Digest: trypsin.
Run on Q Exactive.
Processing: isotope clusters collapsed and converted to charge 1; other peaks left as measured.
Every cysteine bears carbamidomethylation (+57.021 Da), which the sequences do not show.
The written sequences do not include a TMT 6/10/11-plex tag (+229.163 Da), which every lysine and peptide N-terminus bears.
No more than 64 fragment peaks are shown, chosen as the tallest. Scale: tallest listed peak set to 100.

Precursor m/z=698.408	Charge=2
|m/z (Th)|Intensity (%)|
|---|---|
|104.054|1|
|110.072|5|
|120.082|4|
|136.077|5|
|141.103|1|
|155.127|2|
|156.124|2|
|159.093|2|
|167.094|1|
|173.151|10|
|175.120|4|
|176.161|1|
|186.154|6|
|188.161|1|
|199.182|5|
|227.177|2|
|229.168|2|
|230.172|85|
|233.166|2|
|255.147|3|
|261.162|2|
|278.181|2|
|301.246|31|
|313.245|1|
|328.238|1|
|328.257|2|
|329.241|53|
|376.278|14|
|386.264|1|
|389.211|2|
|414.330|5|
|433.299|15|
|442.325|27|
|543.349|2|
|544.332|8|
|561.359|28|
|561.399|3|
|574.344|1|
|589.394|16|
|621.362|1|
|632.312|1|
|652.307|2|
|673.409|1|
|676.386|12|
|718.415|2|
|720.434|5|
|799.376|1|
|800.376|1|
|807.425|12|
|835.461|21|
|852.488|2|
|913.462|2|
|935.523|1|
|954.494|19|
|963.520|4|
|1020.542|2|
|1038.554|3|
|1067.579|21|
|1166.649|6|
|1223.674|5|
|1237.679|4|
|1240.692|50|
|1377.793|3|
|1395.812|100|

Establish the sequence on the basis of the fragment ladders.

For the precursor at m/z 698.408 in charge state 2+, the neutral mass is 1394.801 Da.

y fragments, read from the C-terminus, starting with one water and one proton (19.018):
y1 376.278: +357.260 = K(+229.16)
y2 433.299: +57.021 = G
y3 561.359: +128.060 = Q
y4 676.386: +115.027 = D
y5 807.425: +131.039 = M
y6 954.494: +147.069 = F
y7 1067.579: +113.085 = L/I
Last y ion to whole peptide (MH+): 328.23 = V with the terminal +229.16

b ions, from the N-terminus, starting at a proton (1.007):
b1 329.241: +328.234 = V with the terminal +229.16
b2 442.325: +113.084 = L/I
b3 589.394: +147.069 = F
b4 720.434: +131.040 = M
b5 835.461: +115.027 = D
b6 963.520: +128.059 = Q
b7 1020.542: +57.022 = G
Interval from the last b ion to the full peptide (MH+ less H2O): 357.26 = K(+229.16)

It matches VIFMDQGK, which is 1394.800 Da by calculation. Note that the steps do not separate L from I.

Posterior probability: 0.99
Annotated peaks: immonium M (104.054); immonium F (120.082); whole tag (230.172); IF-CO internal (233.166); IF internal (261.162); a1 (301.246); b1 (329.241); y1 (376.278); a2 (414.330); y2 (433.299); b2 (442.325); y3-H2O (543.349); y3-NH3 (544.332); y3 (561.359); a3 (561.399); b3 (589.394); y4 (676.386); b4 (720.434); y5 (807.425); b5 (835.461); a6 (935.523); y6 (954.494); b6 (963.520); b7 (1020.542); y7 (1067.579); p (1395.812)